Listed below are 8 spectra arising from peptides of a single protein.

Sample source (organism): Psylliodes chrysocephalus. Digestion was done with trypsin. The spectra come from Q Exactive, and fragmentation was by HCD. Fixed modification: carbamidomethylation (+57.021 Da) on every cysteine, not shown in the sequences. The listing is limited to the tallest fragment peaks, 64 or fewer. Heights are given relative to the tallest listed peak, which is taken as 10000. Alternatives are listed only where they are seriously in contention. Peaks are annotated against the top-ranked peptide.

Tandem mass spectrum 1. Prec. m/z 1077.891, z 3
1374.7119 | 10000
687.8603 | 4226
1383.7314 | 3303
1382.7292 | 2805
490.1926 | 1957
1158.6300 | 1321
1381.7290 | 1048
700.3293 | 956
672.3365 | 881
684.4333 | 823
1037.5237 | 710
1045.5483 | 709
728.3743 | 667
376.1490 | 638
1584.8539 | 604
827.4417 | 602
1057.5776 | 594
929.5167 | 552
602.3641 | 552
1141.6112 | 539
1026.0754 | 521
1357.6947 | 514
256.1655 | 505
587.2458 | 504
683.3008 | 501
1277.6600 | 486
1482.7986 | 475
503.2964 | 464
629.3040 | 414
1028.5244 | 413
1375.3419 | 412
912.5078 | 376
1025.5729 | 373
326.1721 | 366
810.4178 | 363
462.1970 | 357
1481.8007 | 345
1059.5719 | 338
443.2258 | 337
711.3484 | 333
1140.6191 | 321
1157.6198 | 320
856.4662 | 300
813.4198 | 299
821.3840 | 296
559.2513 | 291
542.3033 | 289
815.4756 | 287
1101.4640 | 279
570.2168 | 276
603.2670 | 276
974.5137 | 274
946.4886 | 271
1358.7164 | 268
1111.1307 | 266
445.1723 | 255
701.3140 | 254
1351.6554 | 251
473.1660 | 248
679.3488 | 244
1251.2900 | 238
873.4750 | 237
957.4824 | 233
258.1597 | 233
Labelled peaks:
y4 503.2964
y5 +V 602.3641
y7 +NV 815.4756
y8 +N 929.5167
y9 +Q 1057.5776
y11 +GY 1277.6600
y12 +P 1374.7119
y12²⁺ 687.8603
y14 +PI 1584.8539
y18²⁺ 1037.5237
b5 629.3040
b6 +V 728.3743
b7 +V 827.4417
b8 +F 974.5137
b9 +A 1045.5483
b10 +L 1158.6300
y12-NH3 1357.6947
y12-NH3²⁺ 679.3488
b6-NH3 711.3484
b7-NH3 810.4178
b8-NH3 957.4824
b9-NH3 1028.5244
b10-H2O 1140.6191
b10-NH3 1141.6112
a2 258.1597
internal PYD 376.1490
internal VNTQ 443.2258
internal PYDN 490.1926
internal PYDNP 587.2458
internal PYDNPI 700.3293
Call: WVNTQVVFALPYDNPIPGYQNNVVNTLR - almost certain, 99%

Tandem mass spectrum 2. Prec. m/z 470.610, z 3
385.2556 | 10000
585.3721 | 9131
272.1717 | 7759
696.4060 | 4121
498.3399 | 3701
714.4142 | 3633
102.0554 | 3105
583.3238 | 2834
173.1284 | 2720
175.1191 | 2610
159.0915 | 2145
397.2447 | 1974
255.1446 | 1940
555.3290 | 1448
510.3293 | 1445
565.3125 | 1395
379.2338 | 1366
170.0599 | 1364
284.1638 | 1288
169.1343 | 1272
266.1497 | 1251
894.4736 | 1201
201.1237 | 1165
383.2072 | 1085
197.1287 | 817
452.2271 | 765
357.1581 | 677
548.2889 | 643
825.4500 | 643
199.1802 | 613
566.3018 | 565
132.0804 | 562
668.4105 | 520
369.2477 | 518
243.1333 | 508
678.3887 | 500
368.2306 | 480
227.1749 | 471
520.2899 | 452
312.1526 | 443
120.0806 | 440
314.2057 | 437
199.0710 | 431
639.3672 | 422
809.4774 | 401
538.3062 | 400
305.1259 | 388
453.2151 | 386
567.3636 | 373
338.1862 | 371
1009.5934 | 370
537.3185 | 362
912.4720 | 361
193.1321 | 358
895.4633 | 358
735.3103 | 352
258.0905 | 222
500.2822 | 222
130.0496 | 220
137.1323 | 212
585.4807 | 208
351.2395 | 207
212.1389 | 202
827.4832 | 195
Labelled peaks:
y1 +R 175.1191
y2 +P 272.1717
y3 +L 385.2556
y3²⁺ 193.1321
y4 +I 498.3399
y5 +S 585.3721
y6 +E 714.4142
b3 +WPV 383.2072
b5 +SL 583.3238
b6 +L 696.4060
b7 +E 825.4500
y2-NH3 255.1446
y3-NH3 368.2306
y5-H2O 567.3636
y10-NH3²⁺ 555.3290
b4-H2O 452.2271
b5-H2O 565.3125
b8-H2O 894.4736
a6 668.4105
internal PV-CO 169.1343
internal SL-CO 173.1284
internal PV 197.1287
internal LL-CO 199.1802
internal SL 201.1237
internal LL 227.1749
internal LE 243.1333
internal SLL 314.2057
internal PVSL 397.2447
internal PVSLL 510.3293
internal PVSLLE 639.3672
imm(E) 102.0554
imm(W) 159.0915
Call: WPVSLLESILPR - almost certain, 99%

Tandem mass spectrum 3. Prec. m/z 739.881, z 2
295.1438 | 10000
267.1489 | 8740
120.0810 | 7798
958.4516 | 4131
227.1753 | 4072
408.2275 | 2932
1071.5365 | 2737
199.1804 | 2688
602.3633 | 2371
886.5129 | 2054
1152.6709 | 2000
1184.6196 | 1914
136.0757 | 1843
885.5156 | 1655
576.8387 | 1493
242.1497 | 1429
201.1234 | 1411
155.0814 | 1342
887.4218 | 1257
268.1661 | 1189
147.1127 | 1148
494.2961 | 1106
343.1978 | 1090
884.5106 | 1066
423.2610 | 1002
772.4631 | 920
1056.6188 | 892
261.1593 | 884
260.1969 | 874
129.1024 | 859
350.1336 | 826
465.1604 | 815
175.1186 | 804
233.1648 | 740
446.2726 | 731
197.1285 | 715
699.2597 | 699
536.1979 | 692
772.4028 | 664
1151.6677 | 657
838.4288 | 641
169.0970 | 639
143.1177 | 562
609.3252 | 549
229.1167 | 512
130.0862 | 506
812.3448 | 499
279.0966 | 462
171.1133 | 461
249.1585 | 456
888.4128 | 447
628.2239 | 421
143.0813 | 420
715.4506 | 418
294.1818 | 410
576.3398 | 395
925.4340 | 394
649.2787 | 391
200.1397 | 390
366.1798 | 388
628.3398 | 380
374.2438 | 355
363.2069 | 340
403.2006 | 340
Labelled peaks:
y1 +K 147.1127
y2 +I 260.1969
y3 +Y 423.2610
y4 +A 494.2961
y5 +D 609.3252
y7 +DY 887.4218
y8 +A 958.4516
y9 +L 1071.5365
y10 +L 1184.6196
b2 +FF 295.1438
b3 +L 408.2275
y1-H2O 129.1024
y1-NH3 130.0862
a2 267.1489
internal LL-CO 199.1804
internal LL 227.1753
internal FL-CO 233.1648
internal FL 261.1593
internal DY 279.0966
internal ADY 350.1336
internal FLL 374.2438
internal ADYD 465.1604
imm(F) 120.0810
imm(Y) 136.0757
Call: FFLLADYDAYIK - almost certain, 99%

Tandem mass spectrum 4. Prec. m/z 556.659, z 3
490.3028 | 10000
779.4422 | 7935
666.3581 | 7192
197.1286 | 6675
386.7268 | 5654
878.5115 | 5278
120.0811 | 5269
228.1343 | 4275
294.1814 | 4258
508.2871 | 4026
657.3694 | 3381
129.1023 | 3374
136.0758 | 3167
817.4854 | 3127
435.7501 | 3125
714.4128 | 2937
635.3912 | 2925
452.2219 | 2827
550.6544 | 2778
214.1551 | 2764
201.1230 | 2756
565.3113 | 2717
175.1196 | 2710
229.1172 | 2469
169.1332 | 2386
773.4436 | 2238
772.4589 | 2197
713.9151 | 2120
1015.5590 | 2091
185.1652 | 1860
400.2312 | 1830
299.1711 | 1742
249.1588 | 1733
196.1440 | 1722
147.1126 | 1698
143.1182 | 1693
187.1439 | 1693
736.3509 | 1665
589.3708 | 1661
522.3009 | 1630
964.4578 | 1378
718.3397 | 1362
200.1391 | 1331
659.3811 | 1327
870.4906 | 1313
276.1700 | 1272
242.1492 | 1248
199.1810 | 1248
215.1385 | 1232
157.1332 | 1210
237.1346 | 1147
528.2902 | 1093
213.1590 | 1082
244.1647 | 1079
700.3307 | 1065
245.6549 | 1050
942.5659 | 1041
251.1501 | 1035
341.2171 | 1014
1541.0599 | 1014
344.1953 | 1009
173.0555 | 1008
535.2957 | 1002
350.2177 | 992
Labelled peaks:
y1 +R 175.1196
y3 +YN 452.2219
y4 +L 565.3113
y5 +T 666.3581
y6 +I 779.4422
y7 +V 878.5115
y8 +H 1015.5590
y8²⁺ 508.2871
y11²⁺ +NAL 657.3694
y12²⁺ +L 713.9151
b2 +QL 242.1492
b5-H2O 522.3009
b6-H2O 635.3912
b7-H2O 772.4589
b7-H2O²⁺ 386.7268
a2 214.1551
precursor-H2O³⁺ 550.6544
internal VI-CO 185.1652
internal IT-CO 187.1439
internal IT-H2O 197.1286
internal LN-CO 200.1391
internal VI 213.1590
internal IT 215.1385
internal LN 228.1343
internal HV 237.1346
internal LH 251.1501
internal LNA 299.1711
internal LLN 341.2171
internal LHV 350.2177
imm(Y) 136.0758
y12²⁺ M+1 714.4128
Call: QLLNALHVITLYNR - almost certain, 99%
Looks chimeric with: FKEETTIDLVPVFK (3+, m/z 555.98): y1 147.1126, b2 276.1700, y2 294.1814, y4 490.3028, y5 589.3708, b6 736.3509, y7 817.4854, b8 964.4578

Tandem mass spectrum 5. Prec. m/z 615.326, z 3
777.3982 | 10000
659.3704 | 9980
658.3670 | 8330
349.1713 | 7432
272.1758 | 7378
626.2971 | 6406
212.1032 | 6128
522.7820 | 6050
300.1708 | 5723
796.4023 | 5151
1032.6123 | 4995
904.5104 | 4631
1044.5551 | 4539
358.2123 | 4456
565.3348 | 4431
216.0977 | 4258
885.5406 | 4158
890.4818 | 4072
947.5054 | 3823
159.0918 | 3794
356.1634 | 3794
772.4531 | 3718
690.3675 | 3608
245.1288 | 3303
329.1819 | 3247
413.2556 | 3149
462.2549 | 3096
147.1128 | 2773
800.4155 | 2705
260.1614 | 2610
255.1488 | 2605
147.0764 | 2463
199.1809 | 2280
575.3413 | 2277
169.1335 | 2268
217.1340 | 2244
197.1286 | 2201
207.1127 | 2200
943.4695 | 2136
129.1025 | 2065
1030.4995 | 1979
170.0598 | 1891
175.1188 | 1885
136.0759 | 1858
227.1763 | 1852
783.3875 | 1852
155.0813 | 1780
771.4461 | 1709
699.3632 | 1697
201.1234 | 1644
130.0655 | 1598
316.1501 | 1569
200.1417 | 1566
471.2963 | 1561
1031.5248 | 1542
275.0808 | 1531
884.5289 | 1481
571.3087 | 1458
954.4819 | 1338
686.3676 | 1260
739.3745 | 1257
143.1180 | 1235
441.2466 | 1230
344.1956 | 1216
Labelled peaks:
y1 +K 147.1128
y3 +SD 349.1713
y4 +I 462.2549
y5 +L 575.3413
y6 +D 690.3675
y7 +S 777.3982
y8 +L 890.4818
y9 +G 947.5054
y10 +P 1044.5551
y10²⁺ 522.7820
b2 +WL 300.1708
b3 +L 413.2556
b5 +LC 686.3676
b6 +N 800.4155
b8 +PG 954.4819
y1-H2O 129.1025
b6-NH3 783.3875
a2 272.1758
internal LSD 316.1501
imm(W) 159.0918
Call: WLLLCNPGLSDLISDK - almost certain, 99%
Looks chimeric with: VPFLLPWLSR (2+, m/z 614.37): y1 175.1188, b2 197.1286, b3 344.1956, y5 658.3670, y6 771.4461, y7 884.5289

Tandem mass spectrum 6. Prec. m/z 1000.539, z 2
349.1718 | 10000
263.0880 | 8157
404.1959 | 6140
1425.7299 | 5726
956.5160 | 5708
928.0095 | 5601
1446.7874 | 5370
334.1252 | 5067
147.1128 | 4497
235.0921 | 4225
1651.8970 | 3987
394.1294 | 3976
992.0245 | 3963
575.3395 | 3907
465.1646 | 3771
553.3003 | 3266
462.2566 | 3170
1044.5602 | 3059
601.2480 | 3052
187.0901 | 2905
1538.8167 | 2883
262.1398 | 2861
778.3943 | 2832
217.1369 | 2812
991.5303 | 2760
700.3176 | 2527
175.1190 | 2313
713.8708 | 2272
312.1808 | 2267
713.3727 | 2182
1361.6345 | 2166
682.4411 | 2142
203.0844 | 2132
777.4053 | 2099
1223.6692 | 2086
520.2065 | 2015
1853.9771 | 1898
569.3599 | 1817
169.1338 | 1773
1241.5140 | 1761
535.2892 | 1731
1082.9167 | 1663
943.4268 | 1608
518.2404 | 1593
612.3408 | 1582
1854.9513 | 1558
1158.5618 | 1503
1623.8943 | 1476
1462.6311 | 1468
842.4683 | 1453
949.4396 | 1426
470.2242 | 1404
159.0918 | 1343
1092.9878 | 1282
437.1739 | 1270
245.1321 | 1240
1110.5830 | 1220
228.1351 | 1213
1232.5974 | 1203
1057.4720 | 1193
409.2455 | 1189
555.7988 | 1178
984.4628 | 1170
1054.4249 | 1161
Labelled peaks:
y1 +K 147.1128
y2 +D 262.1398
y3 +S 349.1718
y4 +I 462.2566
y5 +L 575.3395
y7 +SD 777.4053
y10 +PGL 1044.5602
b4 569.3599
b5 +L 682.4411
b6 +C 842.4683
b7 +N 956.5160
b9 +PG 1110.5830
b9²⁺ 555.7988
b10 +L 1223.6692
b10²⁺ 612.3408
b12 +SD 1425.7299
b12²⁺ 713.3727
b13 +L 1538.8167
b14 +I 1651.8970
b16 +SD 1853.9771
precursor-H2O²⁺ 991.5303
precursor-NH3²⁺ 992.0245
internal PGLSD 470.2242
imm(W) 159.0918
b12²⁺ M+1 713.8708
Call: RWLLLCNPGLSDLISDK - almost certain, 99%

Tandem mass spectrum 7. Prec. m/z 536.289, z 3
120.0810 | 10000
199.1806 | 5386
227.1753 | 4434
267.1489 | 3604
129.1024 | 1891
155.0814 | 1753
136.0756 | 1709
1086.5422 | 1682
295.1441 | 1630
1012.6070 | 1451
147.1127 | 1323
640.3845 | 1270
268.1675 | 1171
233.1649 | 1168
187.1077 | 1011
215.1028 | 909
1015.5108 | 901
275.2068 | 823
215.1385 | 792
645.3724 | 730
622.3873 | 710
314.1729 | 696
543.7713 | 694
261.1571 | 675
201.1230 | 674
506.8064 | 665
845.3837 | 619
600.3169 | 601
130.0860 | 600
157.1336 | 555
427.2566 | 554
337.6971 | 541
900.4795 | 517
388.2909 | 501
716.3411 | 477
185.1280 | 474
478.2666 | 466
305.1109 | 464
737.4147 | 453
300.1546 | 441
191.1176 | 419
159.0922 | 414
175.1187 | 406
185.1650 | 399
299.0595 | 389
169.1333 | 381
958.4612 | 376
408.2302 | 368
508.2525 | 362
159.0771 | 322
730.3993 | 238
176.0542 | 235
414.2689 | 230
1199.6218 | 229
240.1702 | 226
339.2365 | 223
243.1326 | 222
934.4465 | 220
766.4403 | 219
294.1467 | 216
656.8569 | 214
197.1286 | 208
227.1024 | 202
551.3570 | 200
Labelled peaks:
y1 +K 147.1127
y2 +K 275.2068
y3 +I 388.2909
y4 +Y 551.3570
y5 +A 622.3873
y6 +D 737.4147
y7 +Y 900.4795
y8 +D 1015.5108
y8²⁺ 508.2525
y9 +A 1086.5422
y9²⁺ 543.7713
y10 +L 1199.6218
y10²⁺ 600.3169
y11²⁺ +L 656.8569
y12²⁺ +F 730.3993
b2 +FF 295.1441
b3 +L 408.2302
y1-H2O 129.1024
y1-NH3 130.0860
a2 267.1489
internal LA-CO 157.1336
internal LA 185.1280
internal LL-CO 199.1806
internal LL 227.1753
internal FL-CO 233.1649
internal FL 261.1571
internal LAD 300.1546
imm(F) 120.0810
imm(Y) 136.0756
Call: FFLLADYDAYIKK - almost certain, 99%

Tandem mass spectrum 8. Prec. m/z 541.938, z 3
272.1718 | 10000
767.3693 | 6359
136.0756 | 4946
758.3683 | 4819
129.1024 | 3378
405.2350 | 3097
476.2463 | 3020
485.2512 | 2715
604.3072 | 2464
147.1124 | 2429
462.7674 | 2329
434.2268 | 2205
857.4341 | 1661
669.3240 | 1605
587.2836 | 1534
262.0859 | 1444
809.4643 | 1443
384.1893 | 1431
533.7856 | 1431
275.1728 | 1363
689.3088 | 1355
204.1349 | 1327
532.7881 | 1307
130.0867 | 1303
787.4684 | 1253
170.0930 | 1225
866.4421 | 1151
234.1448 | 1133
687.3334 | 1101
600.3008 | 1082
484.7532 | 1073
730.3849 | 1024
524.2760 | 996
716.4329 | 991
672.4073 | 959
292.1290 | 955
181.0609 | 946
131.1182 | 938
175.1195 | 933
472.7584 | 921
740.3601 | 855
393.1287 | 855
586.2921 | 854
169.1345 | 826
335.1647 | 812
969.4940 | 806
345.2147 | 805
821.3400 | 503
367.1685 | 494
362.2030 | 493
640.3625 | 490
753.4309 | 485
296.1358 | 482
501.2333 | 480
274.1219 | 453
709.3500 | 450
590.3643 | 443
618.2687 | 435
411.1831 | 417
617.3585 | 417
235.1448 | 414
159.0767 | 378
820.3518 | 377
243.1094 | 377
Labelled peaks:
y1 +K 147.1124
y2 +S 234.1448
y3 +Q 362.2030
y4 +N 476.2463
y5 +Q 604.3072
y6 +Y 767.3693
y6²⁺ 384.1893
y7 +V 866.4421
b4 501.2333
b5 +V 600.3008
b6 +S 687.3334
b7 +A 758.3683
b8 +V 857.4341
y1-H2O 129.1024
y1-NH3 130.0867
y5-H2O 586.2921
y5-NH3 587.2836
b6-H2O 669.3240
b6-H2O²⁺ 335.1647
b7-H2O 740.3601
internal SA 159.0767
internal QN 243.1094
internal YQ 292.1290
imm(Y) 136.0756
Call: KQDEVSAVYQNQSK - almost certain, 99%
Looks chimeric with: LCHANLVAGK (2+, m/z 541.79): y2 204.1349, b2 274.1219, y3 275.1728, b3 411.1831, y7 672.4073, b6 709.3500, y8 809.4643, y9 969.4940

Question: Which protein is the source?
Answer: Alpha-1,4 glucan phosphorylase (PSYICH_LOCUS817, A0A9P0CIF6).

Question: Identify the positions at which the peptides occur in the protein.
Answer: WVNTQVVFALPYDNPIPGYQNNVVNTLR (216-243), WPVSLLESILPR (388-399), RWLLLCNPGLSDLISDK (491-507), WLLLCNPGLSDLISDK (492-507), QLLNALHVITLYNR (577-590), FFLLADYDAYIK (772-783), FFLLADYDAYIKK (772-784), KQDEVSAVYQNQSK (784-797).

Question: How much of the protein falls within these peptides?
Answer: Together they cover 97 out of 847 residues (11%).